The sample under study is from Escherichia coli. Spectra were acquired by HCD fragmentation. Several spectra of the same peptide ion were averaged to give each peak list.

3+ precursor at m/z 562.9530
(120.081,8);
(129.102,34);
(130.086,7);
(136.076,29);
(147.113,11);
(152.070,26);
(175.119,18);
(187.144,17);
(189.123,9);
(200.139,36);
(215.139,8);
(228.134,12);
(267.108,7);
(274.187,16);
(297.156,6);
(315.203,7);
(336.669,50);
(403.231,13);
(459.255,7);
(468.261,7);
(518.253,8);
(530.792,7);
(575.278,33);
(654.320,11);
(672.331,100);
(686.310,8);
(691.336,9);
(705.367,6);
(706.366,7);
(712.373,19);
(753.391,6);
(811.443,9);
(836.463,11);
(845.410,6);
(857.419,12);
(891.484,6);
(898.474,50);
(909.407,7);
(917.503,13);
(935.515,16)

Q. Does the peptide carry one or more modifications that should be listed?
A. Yes. What should be reported: oxidation on Y9.

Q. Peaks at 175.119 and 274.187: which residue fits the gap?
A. The gap comes to 99.068. The residue that fits is valine (V), residue mass 99.068.

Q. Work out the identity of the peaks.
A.
mz,ion
175.12,y1 +R
274.19,y2 +V
403.23,y3 +E
518.25,y4 +D
575.28,y5 +G
672.33,y6 +P
336.67,y6^2+
836.46,b8
654.32,y6-H2O
267.11,int(HE)
136.08,imm(Y)

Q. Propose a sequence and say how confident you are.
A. IKHEIGSAY(+15.99)PGDEVR
Estimated confidence: 0.99

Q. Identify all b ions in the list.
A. b8.

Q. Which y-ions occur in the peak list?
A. y1, y2, y3, y4, y5 and y6.

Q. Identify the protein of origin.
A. Cell shape-determining protein MreB (mreB, P0A9X4), residues 218 to 232.